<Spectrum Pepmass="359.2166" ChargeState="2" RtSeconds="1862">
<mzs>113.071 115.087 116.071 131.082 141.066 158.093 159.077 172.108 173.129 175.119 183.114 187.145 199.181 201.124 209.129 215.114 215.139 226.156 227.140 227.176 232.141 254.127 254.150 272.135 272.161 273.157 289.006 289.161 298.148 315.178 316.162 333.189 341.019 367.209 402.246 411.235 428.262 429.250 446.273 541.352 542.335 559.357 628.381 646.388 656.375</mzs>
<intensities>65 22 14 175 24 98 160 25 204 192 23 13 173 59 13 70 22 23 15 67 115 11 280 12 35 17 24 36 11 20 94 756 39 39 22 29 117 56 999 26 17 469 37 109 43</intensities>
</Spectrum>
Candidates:
* ASLLTGR: 0.99
Mods: none; Elemental formula: C30H56N10O10; Precursor mass error: +0.8 ppm; Intensity explained: 91%; Bond coverage: 6 of 6; Taxon: Homo sapiens; Precursor neutral mass: 716.419 Da; Stretches of unproven order: none
Peak assignments: y1 = 175.119, y2 = 232.141, y3 = 333.189, y4 = 446.273, y5 = 559.357, y6 = 646.388, b2 = 159.077, b3 = 272.161, y1-NH3 = 158.093, y2-NH3 = 215.114, y3-H2O = 315.178, y3-NH3 = 316.162, y4-H2O = 428.262, y4-NH3 = 429.250, y5-H2O = 541.352, y5-NH3 = 542.335, y6-H2O = 628.381, b2-H2O = 141.066, b3-H2O = 254.150, a2 = 131.082, int SL-CO = 173.129, int SL-H2O = 183.114, int LT-CO = 187.145, int LL-CO = 199.181, int SL = 201.124, int LT = 215.139, int LL = 227.176

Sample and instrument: In terms of species, the sample is from Homo sapiens. The digest was prepared with trypsin. Fragmentation mode: HCD.